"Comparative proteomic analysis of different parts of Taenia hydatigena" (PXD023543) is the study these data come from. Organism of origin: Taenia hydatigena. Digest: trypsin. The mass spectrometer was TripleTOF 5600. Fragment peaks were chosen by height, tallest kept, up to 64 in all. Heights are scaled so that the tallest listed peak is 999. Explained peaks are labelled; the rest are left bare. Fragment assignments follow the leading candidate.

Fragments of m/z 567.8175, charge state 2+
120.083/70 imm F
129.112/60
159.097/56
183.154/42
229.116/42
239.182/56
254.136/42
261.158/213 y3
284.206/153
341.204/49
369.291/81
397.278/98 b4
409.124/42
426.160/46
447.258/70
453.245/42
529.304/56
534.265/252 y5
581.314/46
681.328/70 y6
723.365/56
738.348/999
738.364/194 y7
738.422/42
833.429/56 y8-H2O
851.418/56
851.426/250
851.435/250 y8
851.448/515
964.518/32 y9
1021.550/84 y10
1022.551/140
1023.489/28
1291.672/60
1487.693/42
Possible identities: {"LGILGFSWGGK": "99%"}
Elemental formula: C55H83N13O13 | Monoisotopic mass: 1133.6233 Da | Explained intensity: 30% | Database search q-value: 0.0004 | Order not shown by the fragments: S7-W8, G9-K11